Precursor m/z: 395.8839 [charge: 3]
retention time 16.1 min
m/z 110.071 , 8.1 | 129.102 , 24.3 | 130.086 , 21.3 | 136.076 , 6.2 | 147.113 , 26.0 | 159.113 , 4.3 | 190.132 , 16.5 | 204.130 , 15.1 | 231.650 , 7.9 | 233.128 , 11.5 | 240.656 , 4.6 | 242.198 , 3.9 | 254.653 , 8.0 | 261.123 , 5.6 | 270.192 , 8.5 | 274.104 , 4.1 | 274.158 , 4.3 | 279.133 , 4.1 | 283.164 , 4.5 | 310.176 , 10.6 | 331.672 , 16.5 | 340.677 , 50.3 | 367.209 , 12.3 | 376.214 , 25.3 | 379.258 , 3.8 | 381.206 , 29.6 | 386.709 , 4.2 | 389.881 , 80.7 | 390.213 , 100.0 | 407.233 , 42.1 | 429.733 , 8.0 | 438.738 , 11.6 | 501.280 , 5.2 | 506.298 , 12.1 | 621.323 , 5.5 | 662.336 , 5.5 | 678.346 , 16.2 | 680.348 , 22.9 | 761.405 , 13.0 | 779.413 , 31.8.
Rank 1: RIHTGDVPYK (high, 99%)
Modified residues: none; Monoisotopic mass: 1184.6302 Da; Share of listed intensity explained: 88%; Bond coverage: 8 of 9
What each peak is:
b7^2 390.213
parent-18^3 389.881
b6^2 340.677
y3 407.233
b7 779.413
b7-18^2 381.206
y1 147.113
y1-18 129.102
b6 680.348
y1-17 130.086
b6-18^2 331.672
y6 678.346
b3^2 204.130
b7-18 761.405
y4 506.298
b8^2 438.738
PY-28 internal 233.128
y2 310.176
b2 270.192
imm(H) 110.071
b4^2 254.653
b8-18^2 429.733
imm(Y) 136.076
PY internal 261.123
y5 621.323
b6-18 662.336
b5^2 283.164
b5-18^2 274.158
TGD internal 274.104
a2 242.198
a3 379.258

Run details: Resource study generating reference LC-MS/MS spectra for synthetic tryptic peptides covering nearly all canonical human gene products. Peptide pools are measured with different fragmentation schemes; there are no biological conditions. Sample conditions: run type: standard. Ions fragmented via HCD. Source: synthetic peptides.